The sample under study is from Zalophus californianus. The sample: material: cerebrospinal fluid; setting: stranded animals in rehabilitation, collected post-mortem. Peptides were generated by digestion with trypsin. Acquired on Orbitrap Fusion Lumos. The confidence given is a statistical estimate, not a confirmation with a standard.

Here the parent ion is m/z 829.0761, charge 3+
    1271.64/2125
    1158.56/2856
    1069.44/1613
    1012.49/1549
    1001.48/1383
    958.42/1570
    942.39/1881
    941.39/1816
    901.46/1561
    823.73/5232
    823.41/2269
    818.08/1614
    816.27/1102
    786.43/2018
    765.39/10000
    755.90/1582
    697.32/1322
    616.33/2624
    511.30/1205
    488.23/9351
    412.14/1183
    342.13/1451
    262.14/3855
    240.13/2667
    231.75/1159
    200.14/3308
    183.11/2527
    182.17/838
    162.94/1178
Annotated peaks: 262.14 -> y2 +DK, 488.23 -> y4 +PE, 616.33 -> y5 +K, 786.43 -> y7 +GI, 901.46 -> y8 +D, 1158.56 -> y10 +EQ, 1271.64 -> y11 +I, 958.42 -> b8, 1012.49 -> y9-NH3, 1069.44 -> b9-NH3, 200.14 -> a2, 342.13 -> int(PED)
Sequence: QVEKNDEDQKIEQDGIKPEDK
Estimated probability: 0.90
Other contenders: none found
PTMs: none | Chemical formula: C103H169N29O42 | Explained intensity: 47% | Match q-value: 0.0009 | Protein's organism: Zalophus californianus | Observed mass: 2484.206 Da